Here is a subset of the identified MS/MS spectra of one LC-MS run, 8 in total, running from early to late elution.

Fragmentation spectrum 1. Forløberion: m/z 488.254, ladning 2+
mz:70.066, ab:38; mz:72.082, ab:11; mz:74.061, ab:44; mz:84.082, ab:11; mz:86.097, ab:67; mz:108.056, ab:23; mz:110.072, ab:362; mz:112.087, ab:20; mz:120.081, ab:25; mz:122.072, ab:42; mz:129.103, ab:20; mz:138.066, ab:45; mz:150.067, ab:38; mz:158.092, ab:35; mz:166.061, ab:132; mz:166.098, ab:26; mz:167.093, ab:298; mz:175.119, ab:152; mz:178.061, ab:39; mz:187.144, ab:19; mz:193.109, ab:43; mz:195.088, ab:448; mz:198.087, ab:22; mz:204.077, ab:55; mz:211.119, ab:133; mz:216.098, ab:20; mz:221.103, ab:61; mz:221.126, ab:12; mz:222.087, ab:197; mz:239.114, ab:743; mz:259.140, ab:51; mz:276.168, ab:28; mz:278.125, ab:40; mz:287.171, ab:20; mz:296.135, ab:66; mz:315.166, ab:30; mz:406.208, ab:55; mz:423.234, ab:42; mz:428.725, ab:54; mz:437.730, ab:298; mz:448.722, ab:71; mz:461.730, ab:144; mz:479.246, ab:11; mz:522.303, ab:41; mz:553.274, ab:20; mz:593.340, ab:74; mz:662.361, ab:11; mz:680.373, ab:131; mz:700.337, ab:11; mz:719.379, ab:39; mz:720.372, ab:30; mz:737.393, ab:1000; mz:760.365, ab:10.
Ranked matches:
* THGSAVFTR: 0.99
Fragment annotation: 72.082: imm(V), 74.061: a1, 110.072: imm(H), 112.087: imm(R-NH3), 120.081: imm(F), 158.092: y1-NH3, 167.093: int. HG-CO, 175.119: y1, 195.088: int. HG, 198.087: int. GSA-H2O, 211.119: a2, 216.098: int. GSA, 221.103: b2-H2O, 239.114: b2, 259.140: y2-NH3, 276.168: y2, 278.125: b3-H2O, 296.135: b3, 315.166: int. GSAV, 406.208: y3-NH3, 423.234: y3, 428.725: y8-H2O 2+, 437.730: y8 2+, 479.246: parent-H2O 2+, 522.303: y4, 553.274: b6, 593.340: y5, 662.361: y6-H2O, 680.373: y6, 700.337: b7, 719.379: y7-H2O, 720.372: y7-NH3, 737.393: y7

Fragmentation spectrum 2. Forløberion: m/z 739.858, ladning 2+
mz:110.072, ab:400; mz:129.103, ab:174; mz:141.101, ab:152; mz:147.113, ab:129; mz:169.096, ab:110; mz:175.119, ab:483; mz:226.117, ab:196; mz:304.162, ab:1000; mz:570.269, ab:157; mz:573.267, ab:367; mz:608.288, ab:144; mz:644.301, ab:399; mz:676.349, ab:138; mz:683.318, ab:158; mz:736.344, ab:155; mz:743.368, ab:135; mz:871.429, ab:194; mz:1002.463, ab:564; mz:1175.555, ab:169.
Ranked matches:
* LPEHMQVAPGDER: 0.99
Fragment annotation: 110.072: imm(H), 141.101: int. AP-CO, 169.096: int. AP, 175.119: y1, 304.162: y2, 570.269: y10 2+, 573.267: y5, 608.288: b5, 644.301: y6, 683.318: y12 2+, 736.344: b6, 743.368: y7, 871.429: y8, 1002.463: y9, 1175.555: b11

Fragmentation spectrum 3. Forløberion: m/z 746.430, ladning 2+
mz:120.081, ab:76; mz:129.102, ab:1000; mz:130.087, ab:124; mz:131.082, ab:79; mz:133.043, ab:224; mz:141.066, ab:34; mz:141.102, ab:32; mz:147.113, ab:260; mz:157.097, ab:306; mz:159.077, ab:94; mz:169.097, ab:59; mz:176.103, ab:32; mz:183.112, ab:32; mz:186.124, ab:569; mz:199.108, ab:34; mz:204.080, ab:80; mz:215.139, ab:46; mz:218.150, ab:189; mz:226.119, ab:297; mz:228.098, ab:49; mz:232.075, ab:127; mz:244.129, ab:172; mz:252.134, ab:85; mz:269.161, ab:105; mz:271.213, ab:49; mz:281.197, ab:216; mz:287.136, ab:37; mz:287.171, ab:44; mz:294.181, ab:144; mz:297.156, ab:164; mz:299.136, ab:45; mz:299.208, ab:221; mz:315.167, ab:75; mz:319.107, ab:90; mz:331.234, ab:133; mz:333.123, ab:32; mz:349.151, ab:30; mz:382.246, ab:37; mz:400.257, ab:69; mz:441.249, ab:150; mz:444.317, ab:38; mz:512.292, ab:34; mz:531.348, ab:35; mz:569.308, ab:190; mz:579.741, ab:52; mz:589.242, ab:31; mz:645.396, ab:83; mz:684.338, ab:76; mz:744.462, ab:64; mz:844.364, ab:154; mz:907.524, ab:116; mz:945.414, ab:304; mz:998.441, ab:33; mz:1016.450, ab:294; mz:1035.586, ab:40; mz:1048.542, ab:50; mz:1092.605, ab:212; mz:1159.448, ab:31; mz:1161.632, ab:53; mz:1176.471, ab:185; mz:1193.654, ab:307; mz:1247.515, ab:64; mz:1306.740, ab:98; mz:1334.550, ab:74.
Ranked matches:
* GKITGQYVNSILAK: 0.99
Fragment annotation: 129.102: y1-H2O, 130.087: y1-NH3, 147.113: y1, 169.097: b2-NH3, 186.124: b2, 218.150: y2, 271.213: a3, 281.197: b3-H2O, 287.136: int. TGQ, 299.208: b3, 331.234: y3, 349.151: int. GQY, 382.246: b4-H2O, 400.257: b4, 444.317: y4, 531.348: y5, 645.396: y6, 744.462: y7, 907.524: y8, 1035.586: y9, 1048.542: b10, 1092.605: y10, 1161.632: b11, 1193.654: y11, 1306.740: y12
Apparently also in the isolation window: GVSAC(cam)ATC(cam)DGAFFK, 2+, precursor 745.82. Ions: 157.097: b2, 244.129: b3, 294.181: y2, 315.167: b4, 441.249: y3, 569.308: y5, 684.338: y6, 844.364: y7, 945.414: y8, 1016.450: y9, 1247.515: y11, 1334.550: y12

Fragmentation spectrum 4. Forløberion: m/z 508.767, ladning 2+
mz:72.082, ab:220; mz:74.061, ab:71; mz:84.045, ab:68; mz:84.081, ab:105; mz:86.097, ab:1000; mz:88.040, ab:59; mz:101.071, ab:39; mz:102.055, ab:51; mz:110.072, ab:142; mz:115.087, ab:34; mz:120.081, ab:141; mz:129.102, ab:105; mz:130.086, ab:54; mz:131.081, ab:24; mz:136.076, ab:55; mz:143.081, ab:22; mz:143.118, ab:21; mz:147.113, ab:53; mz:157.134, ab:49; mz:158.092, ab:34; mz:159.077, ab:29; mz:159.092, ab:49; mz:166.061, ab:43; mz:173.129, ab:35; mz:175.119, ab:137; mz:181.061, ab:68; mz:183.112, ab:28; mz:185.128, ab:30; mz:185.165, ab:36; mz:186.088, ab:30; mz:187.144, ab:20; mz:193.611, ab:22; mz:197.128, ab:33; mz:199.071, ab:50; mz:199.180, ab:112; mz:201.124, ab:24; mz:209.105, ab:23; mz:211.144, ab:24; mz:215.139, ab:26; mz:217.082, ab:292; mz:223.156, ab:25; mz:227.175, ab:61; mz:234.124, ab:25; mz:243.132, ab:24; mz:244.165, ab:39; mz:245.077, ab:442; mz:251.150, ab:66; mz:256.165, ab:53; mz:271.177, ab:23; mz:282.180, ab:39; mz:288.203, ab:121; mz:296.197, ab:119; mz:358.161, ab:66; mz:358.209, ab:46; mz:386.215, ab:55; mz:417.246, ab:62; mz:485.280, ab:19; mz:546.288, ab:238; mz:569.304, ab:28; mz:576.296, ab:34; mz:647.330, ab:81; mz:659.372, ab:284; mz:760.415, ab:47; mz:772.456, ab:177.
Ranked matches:
* DELLEELR: 0.99
Fragment annotation: 84.045: imm(E-H2O), 86.097: imm(L/I), 88.040: a1, 102.055: imm(E), 158.092: y1-NH3, 175.119: y1, 199.180: int. LL-CO, 215.139: int. EL-CO, 217.082: a2, 227.175: int. LL, 243.132: int. EL, 245.077: b2, 271.177: y2-NH3, 288.203: y2, 358.161: b3, 417.246: y3, 546.288: y4, 659.372: y5, 772.456: y6

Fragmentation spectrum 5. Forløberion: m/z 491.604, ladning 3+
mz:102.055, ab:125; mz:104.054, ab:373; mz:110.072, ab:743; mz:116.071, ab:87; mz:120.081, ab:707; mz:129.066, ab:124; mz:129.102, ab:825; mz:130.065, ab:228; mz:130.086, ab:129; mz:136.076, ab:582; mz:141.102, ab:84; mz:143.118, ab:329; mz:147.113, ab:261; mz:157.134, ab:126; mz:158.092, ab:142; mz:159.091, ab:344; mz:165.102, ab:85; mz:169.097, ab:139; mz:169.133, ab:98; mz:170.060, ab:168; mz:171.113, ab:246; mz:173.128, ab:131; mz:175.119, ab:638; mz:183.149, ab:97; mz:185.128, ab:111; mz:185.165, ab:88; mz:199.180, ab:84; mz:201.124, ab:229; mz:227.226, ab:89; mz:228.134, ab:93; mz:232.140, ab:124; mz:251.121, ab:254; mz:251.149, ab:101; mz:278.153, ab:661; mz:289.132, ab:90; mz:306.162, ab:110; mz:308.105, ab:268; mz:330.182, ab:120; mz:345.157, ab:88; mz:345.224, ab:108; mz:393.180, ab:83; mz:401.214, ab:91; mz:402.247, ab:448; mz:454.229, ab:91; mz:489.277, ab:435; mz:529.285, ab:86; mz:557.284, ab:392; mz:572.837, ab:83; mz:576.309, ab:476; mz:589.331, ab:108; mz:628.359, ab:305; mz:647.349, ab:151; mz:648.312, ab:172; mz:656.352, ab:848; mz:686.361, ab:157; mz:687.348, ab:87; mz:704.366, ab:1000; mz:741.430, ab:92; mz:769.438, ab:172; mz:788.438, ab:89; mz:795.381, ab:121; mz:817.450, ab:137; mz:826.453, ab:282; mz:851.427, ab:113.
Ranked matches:
* DRVWVLGASSGLGR: 0.99
Fragment annotation: 158.092: y1-NH3, 159.091: imm(W), 175.119: y1, 228.134: int. GLG, 232.140: y2, 345.224: y3, 402.247: y4, 489.277: y5, 529.285: a4, 557.284: b4, 576.309: y6, 628.359: a5, 647.349: y7, 656.352: b5, 686.361: y8-H2O, 687.348: y8-NH3, 704.366: y8, 769.438: b6, 817.450: y9, 826.453: b7

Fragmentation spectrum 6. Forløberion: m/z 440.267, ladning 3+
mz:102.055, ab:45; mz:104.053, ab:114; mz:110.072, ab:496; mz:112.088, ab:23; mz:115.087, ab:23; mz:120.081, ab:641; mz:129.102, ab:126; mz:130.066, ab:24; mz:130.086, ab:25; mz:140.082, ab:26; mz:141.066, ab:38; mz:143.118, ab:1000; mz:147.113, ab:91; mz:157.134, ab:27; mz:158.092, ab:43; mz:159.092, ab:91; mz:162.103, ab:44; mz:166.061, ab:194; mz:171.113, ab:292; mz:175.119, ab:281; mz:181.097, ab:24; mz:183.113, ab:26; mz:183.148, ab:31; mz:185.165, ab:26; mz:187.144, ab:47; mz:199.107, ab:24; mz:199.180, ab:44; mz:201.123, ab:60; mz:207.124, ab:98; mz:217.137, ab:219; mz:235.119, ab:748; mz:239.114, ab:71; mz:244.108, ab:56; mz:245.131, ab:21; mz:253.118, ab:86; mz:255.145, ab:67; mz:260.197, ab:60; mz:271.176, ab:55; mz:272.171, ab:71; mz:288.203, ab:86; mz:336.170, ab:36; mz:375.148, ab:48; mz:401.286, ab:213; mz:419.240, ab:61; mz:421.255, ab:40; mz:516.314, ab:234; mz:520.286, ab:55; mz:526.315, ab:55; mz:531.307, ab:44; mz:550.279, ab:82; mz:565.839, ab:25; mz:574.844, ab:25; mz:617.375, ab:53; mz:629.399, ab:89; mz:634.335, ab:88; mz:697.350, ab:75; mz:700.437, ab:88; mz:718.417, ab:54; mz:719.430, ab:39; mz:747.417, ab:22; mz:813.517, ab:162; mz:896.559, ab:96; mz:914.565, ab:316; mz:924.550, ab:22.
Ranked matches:
* AVPHTLALDILR: 0.99
Fragment annotation: 110.072: imm(H), 112.088: imm(R-NH3), 143.118: a2, 158.092: y1-NH3, 171.113: b2, 175.119: y1, 207.124: int. PH-CO, 235.119: int. PH, 239.114: int. HT, 271.176: y2-NH3, 288.203: y2, 401.286: y3, 516.314: y4, 520.286: int. PHTLA, 526.315: y9 2+, 565.839: y10-H2O 2+, 574.844: y10 2+, 629.399: y5, 700.437: y6, 813.517: y7, 896.559: y8-H2O, 914.565: y8

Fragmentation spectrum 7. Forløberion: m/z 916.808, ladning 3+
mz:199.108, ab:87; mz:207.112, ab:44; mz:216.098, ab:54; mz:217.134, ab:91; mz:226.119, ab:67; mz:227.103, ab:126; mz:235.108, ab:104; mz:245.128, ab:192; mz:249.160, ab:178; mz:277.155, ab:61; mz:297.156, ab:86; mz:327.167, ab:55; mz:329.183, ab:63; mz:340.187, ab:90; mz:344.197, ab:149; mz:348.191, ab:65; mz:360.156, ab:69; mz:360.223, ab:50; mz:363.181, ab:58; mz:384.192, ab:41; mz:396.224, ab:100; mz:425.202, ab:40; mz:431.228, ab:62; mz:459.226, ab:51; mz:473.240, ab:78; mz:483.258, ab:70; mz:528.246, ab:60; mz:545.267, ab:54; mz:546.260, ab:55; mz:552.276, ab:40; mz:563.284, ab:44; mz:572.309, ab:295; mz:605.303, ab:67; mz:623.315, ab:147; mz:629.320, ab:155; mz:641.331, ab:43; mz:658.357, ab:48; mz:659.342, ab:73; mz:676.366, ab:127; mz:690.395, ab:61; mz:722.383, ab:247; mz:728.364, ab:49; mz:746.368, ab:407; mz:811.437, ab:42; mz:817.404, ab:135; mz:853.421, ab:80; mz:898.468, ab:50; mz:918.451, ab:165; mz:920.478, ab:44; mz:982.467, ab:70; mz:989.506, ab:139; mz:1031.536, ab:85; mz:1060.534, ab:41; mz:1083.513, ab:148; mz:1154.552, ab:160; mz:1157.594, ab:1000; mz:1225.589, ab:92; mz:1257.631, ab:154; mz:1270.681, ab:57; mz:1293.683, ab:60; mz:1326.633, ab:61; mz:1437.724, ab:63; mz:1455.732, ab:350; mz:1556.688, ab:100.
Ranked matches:
* LDPFVPAASPQAVPTPELTAPSSDAAAK: 0.90
Fragment annotation: 297.156: int. PQA, 327.167: int. PAAS, 340.187: int. PEL, 344.197: int. PFV, 360.156: int. DPF, 360.223: y4, 396.224: int. PQAV, 425.202: int. PTPE, 459.226: int. DPFV, 473.240: b4, 552.276: int. PAASPQ, 572.309: b5, 629.320: y13 2+, 722.383: b7-H2O, 728.364: y15 2+, 746.368: y8, 811.437: b8, 817.404: y9, 898.468: b9, 918.451: y10, 1031.536: y11, 1257.631: y13, 1293.683: b13, 1437.724: y15-H2O, 1455.732: y15
Apparently also in the isolation window: YLDDTAATETFLEGMR, 2+, precursor 916.92. Ions: 277.155: b2, 363.181: y3, 853.421: y7, 982.467: y8, 1083.513: y9, 1154.552: y10, 1225.589: y11, 1326.633: y12, 1556.688: y14

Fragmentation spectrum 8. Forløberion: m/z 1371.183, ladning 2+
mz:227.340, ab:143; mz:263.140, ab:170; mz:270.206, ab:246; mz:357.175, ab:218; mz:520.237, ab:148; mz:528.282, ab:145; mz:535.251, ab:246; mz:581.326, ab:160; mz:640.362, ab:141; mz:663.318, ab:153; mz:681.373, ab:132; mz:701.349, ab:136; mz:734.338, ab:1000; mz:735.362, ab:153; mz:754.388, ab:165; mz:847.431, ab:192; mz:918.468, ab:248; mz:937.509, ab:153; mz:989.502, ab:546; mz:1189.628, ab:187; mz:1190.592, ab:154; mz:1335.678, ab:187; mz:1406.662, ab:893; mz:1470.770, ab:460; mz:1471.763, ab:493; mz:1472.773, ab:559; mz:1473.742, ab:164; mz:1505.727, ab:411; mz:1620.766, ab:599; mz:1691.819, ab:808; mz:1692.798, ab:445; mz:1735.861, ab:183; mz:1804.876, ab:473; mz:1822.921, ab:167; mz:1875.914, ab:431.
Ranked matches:
* VGVAGTFFSALADVGC(cam)SIAAIAQGSSER: 0.90
Fragment annotation: 535.251: y5, 663.318: y6, 734.338: y7, 847.431: y8, 918.468: y9, 989.502: y10, 1189.628: y12, 1335.678: b14, 1406.662: y14, 1505.727: y15, 1620.766: y16, 1691.819: y17, 1804.876: y18, 1875.914: y19

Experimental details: The sample originates from Myxococcus xanthus DK 1622. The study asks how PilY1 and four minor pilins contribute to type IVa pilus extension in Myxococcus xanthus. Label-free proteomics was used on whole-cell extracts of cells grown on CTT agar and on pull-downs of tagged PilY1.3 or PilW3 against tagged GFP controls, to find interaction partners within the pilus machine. The sample: strain: DK1622 derivative. Cleaved with trypsin. These spectra were measured on Q Exactive.